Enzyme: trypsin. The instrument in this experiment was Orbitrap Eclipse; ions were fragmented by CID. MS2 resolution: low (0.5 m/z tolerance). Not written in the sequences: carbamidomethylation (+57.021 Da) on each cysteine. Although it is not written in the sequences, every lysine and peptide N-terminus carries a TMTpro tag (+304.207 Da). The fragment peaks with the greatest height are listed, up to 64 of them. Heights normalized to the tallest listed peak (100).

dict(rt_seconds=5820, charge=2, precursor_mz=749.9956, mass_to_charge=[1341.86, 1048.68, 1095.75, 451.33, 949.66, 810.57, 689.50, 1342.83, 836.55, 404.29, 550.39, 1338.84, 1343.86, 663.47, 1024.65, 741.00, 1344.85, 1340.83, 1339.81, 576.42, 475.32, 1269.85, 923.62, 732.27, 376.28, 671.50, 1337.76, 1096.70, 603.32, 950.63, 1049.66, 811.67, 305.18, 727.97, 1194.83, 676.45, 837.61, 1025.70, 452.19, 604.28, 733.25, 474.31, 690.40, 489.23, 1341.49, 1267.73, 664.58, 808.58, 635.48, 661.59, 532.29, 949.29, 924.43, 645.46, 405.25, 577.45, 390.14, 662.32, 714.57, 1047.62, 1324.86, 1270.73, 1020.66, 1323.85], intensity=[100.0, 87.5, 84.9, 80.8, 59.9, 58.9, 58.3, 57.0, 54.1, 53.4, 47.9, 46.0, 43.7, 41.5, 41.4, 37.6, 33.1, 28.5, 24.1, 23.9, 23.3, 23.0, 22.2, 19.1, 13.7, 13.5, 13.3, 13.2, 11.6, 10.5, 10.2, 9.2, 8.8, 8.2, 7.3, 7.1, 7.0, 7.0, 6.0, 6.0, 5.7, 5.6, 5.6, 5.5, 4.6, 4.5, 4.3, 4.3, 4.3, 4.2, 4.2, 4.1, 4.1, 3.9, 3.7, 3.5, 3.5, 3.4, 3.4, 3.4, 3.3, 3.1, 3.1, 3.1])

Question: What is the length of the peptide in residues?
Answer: Number of residues: 8.

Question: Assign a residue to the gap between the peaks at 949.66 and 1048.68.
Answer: It works out to 99.02, which fits valine (V) (residue mass 99.07).

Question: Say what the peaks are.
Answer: 1048.68 -> b7, 1095.75 -> y7, 451.33 -> y1, 949.66 -> b6, 810.57 -> y4, 689.50 -> b4, 836.55 -> b5, 404.29 -> b1, 550.39 -> y2, 663.47 -> y3, 1024.65 -> y6, 741.00 -> parent-H2O 2+, 576.42 -> b3, 475.32 -> b2, 923.62 -> y5, 376.28 -> a1, 671.50 -> b4-H2O, 1096.70 -> y7 isotope, 950.63 -> b6 isotope, 1049.66 -> b7 isotope, 811.67 -> y4 isotope, 837.61 -> b5 isotope, 1025.70 -> y6 isotope, 452.19 -> y1 isotope, 690.40 -> b4 isotope, 664.58 -> y3 isotope, 808.58 -> a5, 532.29 -> y2-H2O, 924.43 -> y5 isotope, 645.46 -> y3-H2O, 405.25 -> b1 isotope, 577.45 -> b3 isotope, 1020.66 -> a7

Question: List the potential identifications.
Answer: VATLFLVK
Match probability: 99%

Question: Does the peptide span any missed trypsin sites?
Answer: Missed sites: 0.

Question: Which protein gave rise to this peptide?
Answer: Putative integral membrane ATPase (KY5_3620, A0A291QAQ9), residues 613 to 620.

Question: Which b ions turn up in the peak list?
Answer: b1, b2, b3, b4, b5, b6 and b7.